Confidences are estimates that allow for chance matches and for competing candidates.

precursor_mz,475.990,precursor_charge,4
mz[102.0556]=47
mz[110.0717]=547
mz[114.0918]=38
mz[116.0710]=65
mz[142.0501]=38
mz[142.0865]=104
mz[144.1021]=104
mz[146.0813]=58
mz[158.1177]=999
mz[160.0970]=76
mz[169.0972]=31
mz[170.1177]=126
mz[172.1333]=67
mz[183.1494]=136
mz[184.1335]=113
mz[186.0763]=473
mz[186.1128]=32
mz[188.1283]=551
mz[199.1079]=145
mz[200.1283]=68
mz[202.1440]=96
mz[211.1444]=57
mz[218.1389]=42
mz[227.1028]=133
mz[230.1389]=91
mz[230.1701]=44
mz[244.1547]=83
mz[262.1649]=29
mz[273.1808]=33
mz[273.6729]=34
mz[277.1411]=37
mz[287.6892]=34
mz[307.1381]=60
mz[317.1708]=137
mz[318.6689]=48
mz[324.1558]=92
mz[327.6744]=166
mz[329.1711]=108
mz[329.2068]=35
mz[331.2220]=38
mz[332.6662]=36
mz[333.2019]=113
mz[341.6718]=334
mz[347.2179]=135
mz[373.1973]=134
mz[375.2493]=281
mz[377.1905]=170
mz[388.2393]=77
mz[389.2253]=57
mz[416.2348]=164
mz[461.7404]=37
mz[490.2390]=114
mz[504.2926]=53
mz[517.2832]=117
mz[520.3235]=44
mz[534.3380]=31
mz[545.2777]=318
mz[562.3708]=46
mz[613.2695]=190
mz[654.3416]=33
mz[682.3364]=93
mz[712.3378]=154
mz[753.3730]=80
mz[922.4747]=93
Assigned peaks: y(5) = 613.2695, y(5)^2+ = 307.1381, y(6) = 712.3378, y(8) = 922.4747, y(8)^2+ = 461.7404, b(2) = 416.2348, b(3) = 545.2777, b(4) = 682.3364, b(4)^2+ = 341.6718, b(5) = 753.3730, b(5)^2+ = 377.1905, b(7)^2+ = 490.2390, b(4)-H2O^2+ = 332.6662, a(2) = 388.2393, a(3) = 517.2832, a(4) = 654.3416, internal PEP = 324.1558, immonium E = 102.0556, immonium H = 110.0717, intact tag = 230.1701
Potential peptides:
1. (tmt)-GEEHAPEPIVHRDEG, 99%
Modifications: a TMT 6/10/11-plex tag on the N-terminus | Calculated monoisotopic mass: 1899.9278 Da | Share of listed intensity explained: 34% | Cleavages seen: 7 of 14 | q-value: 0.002 | Protein's organism: Mus musculus

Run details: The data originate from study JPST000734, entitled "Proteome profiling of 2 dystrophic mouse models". Material from Mus musculus was analysed. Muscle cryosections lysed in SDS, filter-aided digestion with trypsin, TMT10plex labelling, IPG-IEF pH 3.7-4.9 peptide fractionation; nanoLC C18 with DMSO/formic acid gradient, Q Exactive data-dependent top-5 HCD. Sample conditions: strain: C57BL/6 background; material: tibialis anterior muscle; health: mixed: healthy and Duchenne muscular dystrophy models; time: 80 weeks of age; multiplexed genotypes: wild type, mdx, mdx52 (3 mice each); fraction: IEF fraction 46. Peptides were produced with trypsin as the protease. Spectra from Q Exactive, fragmentation method HCD.